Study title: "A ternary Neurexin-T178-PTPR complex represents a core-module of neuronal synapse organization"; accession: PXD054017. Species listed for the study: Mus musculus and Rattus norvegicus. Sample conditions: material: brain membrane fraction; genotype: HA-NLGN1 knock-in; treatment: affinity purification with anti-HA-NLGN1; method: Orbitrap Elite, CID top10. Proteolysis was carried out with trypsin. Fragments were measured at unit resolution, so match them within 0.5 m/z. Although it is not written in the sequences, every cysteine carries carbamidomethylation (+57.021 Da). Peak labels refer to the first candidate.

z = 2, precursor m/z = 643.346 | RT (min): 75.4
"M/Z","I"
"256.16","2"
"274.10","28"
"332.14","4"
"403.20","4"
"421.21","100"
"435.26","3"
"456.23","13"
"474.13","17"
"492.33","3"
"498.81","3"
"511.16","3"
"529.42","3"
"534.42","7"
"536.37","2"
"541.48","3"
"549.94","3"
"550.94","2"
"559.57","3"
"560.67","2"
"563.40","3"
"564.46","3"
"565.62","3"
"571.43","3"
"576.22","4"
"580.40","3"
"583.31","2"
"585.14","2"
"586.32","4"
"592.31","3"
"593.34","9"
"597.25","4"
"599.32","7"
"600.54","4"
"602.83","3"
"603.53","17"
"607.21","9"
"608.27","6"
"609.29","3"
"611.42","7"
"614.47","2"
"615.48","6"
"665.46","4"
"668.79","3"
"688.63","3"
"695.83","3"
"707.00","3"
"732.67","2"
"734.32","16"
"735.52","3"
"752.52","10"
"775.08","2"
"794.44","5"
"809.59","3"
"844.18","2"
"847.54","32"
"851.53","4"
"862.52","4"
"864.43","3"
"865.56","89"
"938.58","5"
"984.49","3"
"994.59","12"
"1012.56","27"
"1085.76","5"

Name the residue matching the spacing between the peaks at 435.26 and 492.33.
gap=57.07; residue=glycine (G); residue mass=57.02

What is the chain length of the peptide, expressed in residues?
12 residues long.

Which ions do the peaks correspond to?
274.10 is y3; 421.21 is y4; 534.42 is y5; 794.44 is y7; 851.53 is y8; 938.58 is y9; 1085.76 is y10; 435.26 is b4; 492.33 is b5; 752.52 is b7; 865.56 is b8; 1012.56 is b9; 256.16 is y3-H2O; 403.20 is y4-H2O; 474.13 is b5-H2O; 734.32 is b7-H2O; 847.54 is b8-H2O; 994.59 is b9-H2O

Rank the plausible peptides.
SIFSGFLIFPSA [99%]

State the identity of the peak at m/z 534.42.
m/z 534.42 is y5: the last 5 residues (IFPSA), charge 1+.

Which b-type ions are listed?
b4, b5, b7, b8 and b9.

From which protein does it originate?
Complement C1q subcomponent subunit A (C1qa, P98086, Mus musculus), residues 234 to 245; number of other genes with the same peptide: 1.

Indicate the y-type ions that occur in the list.
y3, y4, y5, y7, y8, y9 and y10.